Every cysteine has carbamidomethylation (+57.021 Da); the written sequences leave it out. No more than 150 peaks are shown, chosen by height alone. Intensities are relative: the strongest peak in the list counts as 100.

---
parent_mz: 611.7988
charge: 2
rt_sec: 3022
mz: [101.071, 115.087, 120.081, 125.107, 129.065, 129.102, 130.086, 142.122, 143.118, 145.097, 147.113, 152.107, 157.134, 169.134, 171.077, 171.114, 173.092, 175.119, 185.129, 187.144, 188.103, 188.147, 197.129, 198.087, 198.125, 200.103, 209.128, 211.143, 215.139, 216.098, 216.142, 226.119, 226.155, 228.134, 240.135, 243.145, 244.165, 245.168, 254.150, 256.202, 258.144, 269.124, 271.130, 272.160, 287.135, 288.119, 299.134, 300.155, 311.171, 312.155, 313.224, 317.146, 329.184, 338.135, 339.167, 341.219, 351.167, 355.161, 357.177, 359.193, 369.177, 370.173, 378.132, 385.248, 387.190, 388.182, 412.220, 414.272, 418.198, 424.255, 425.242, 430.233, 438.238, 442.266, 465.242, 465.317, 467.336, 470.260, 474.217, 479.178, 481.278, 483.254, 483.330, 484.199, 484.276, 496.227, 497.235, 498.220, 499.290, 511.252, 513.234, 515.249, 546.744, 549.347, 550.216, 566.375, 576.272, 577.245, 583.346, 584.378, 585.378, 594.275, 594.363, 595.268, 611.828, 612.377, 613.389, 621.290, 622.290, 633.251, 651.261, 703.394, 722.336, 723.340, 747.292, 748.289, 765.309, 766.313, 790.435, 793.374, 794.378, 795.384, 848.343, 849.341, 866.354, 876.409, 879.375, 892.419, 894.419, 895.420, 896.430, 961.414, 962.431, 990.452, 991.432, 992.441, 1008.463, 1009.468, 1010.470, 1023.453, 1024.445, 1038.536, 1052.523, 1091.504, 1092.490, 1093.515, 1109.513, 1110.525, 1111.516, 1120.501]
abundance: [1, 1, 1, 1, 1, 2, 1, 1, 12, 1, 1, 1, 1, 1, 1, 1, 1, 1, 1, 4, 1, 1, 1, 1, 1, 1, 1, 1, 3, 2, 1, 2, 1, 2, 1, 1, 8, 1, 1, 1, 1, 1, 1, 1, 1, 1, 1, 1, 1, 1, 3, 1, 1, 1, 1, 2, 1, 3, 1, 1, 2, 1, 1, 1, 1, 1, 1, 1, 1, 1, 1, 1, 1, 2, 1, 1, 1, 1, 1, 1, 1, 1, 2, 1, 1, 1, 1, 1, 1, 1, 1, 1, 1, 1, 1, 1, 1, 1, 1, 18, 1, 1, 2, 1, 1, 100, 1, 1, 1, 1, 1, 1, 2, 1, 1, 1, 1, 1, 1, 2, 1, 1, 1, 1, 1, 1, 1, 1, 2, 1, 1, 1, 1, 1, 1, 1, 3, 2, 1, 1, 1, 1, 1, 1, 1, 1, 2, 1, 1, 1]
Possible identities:
* ITNTATFDDPK 0.99
Chemical formula: C53H83N13O20 | Precursor error: -3.8 ppm | Share of listed intensity explained: 21% | Bond coverage: 10 of 10 | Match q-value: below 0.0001 | Residues the ladder does not order: none
Ions assigned:
244.17: y2
187.14: a2
1008.46: y9
215.14: b2
722.34: y6
793.37: y7
1009.47: y9+i
894.42: y8
1109.51: y10
129.10: y1-18
794.38: y7+i
1110.53: y10+i
895.42: y8+i
723.34: y6+i
621.29: y5
245.17: y2+i
226.16: y2-18
991.43: y9-17
197.13: b2-18
311.17: b3-18
147.11: y1
1010.47: y9+2i
483.25: b5-18
329.18: b3
317.15: int TNT
1092.49: y10-17
388.18: y7-18^2
474.22: y4
299.13: int TNT-18
120.08: imm(F)
990.45: y9-18
876.41: y8-18
479.18: int TFDD
992.44: y9-17+i
359.19: y3
188.15: a2+i
216.14: b2+i
412.22: b4-18
430.23: b4
312.16: b3-17
546.74: y10-17^2
496.23: y9-17^2
896.43: y8+2i
1091.50: y10-18
269.12: int NTA-18
378.13: int FDD
287.14: int NTA
622.29: y5+i
130.09: y1-17
795.38: y7+2i

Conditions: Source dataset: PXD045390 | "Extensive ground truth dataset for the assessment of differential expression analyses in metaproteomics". Proteolytic enzyme: trypsin. Peptides were fragmented with HCD and the spectra were recorded on Orbitrap Exploris 480.